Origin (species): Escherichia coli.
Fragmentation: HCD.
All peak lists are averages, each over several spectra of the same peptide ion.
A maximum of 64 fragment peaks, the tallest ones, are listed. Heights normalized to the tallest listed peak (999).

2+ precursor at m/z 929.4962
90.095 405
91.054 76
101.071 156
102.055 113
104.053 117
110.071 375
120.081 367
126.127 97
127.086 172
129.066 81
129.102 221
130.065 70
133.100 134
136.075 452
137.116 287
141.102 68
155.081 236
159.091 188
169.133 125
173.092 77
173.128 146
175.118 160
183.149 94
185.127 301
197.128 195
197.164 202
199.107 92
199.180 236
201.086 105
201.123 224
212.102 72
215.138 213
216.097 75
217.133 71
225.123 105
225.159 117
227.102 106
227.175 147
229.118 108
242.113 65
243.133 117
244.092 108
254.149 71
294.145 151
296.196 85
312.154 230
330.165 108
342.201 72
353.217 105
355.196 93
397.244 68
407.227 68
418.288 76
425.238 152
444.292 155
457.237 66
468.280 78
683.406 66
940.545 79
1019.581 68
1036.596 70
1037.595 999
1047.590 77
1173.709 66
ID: (carb)-EISLMK(carb)PGSLLINASR(carb)
Probability: 0.60
Marked peaks:
102.055	imm. E
104.053	imm. M